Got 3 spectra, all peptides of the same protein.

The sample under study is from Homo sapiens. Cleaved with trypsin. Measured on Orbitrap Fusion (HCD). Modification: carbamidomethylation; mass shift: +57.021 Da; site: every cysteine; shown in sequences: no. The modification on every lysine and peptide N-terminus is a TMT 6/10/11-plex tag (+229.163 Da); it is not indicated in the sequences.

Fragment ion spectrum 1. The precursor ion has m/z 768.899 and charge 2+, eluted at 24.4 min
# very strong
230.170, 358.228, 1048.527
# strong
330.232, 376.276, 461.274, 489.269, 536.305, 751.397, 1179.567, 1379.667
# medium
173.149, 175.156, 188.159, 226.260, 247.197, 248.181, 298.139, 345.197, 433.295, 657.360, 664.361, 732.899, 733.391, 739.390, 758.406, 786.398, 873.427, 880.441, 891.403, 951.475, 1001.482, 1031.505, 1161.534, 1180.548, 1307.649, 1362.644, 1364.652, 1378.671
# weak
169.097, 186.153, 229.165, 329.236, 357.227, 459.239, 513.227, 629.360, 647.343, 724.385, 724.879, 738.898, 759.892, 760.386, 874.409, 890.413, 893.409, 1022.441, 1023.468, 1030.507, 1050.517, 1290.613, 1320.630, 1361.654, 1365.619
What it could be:
1. QMPAESQCK | firm, 99%
What each peak is: 169.097 (int(PA)), 230.170 (whole tag), 298.139 (int(PAE)), 330.232 (a1), 358.228 (b1), 376.276 (y1), 461.274 (a2), 489.269 (b2), 513.227 (int(PAESQ)), 536.305 (y2), 629.360 (a4), 647.343 (y3-NH3), 657.360 (b4), 664.361 (y3), 733.391 (y4-H2O), 751.397 (y4), 758.406 (a5), 759.892 (precursor-H2O++), 760.386 (precursor-NH3++), 786.398 (b5), 873.427 (b6), 880.441 (y5), 951.475 (y6), 1001.482 (b7), 1030.507 (y7-H2O), 1031.505 (y7-NH3), 1048.527 (y7), 1161.534 (b8), 1179.567 (y8)

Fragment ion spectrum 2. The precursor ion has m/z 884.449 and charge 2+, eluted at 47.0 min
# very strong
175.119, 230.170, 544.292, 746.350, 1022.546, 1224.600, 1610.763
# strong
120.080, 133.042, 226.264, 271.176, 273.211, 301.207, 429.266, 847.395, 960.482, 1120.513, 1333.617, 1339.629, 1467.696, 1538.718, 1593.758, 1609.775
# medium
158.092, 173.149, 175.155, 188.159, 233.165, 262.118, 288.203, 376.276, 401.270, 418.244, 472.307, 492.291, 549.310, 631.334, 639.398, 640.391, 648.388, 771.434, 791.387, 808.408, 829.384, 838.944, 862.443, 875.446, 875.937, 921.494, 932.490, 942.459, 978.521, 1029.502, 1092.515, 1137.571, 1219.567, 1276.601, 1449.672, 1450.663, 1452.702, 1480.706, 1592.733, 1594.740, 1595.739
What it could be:
1. AQDSDTLCVGGFIR | firm, 99%
What each peak is: 120.080 (immonium F), 133.042 (immonium C(cam)), 158.092 (y1-NH3), 175.119 (y1), 230.170 (whole tag), 262.118 (int(GGF)), 271.176 (y2-NH3), 273.211 (a1), 288.203 (y2), 301.207 (b1), 401.270 (a2), 418.244 (y3-NH3), 429.266 (b2), 492.291 (y4), 544.292 (b3), 549.310 (y5), 648.388 (y6), 746.350 (b5), 791.387 (y7-NH3), 808.408 (y7), 829.384 (b6-H2O), 847.395 (b6), 875.446 (precursor-H2O++), 875.937 (precursor-NH3++), 921.494 (y8), 932.490 (a7), 960.482 (b7), 1022.546 (y9), 1092.515 (a8), 1120.513 (b8), 1137.571 (y10), 1219.567 (b9), 1224.600 (y11), 1276.601 (b10), 1333.617 (b11), 1339.629 (y12), 1449.672 (y13-H2O), 1450.663 (y13-NH3), 1452.702 (a12), 1467.696 (y13), 1480.706 (b12), 1593.758 (b13)

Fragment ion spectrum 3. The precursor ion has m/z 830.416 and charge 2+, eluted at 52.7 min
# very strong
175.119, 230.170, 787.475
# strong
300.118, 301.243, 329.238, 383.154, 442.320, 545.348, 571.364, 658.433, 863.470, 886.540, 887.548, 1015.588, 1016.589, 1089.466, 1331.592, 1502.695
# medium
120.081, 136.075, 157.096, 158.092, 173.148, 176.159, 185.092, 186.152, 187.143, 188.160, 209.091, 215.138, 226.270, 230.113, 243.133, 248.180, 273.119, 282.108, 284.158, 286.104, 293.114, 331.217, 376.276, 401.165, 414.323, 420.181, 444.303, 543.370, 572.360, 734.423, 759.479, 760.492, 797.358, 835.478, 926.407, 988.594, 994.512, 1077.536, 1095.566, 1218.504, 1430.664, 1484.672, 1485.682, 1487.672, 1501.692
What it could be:
1. VLEYEMTQFDR | firm, 99%
What each peak is: 120.081 (immonium F), 136.075 (immonium Y), 158.092 (y1-NH3), 175.119 (y1), 215.138 (int(LE-CO)), 230.113 (int(TQ)), 230.170 (whole tag), 243.133 (int(LE)), 273.119 (y2-NH3), 293.114 (int(EY)), 301.243 (a1), 329.238 (b1), 414.323 (a2), 420.181 (y3-NH3), 442.320 (b2), 543.370 (a3), 571.364 (b3), 734.423 (b4), 797.358 (y6), 835.478 (a5), 863.470 (b5), 926.407 (y7), 994.512 (b6), 1077.536 (b7-H2O), 1089.466 (y8), 1095.566 (b7), 1218.504 (y9), 1331.592 (y10)

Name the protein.
Ankyrin repeat domain-containing protein 50 (ANKRD50, Q9ULJ7).

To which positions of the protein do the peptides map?
AQDSDTLCVGGFIR (115-128), VLEYEMTQFDR (1296-1306), QMPAESQCK (1321-1329).

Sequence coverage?
Sequence coverage is 2% (34 of 1429 residues).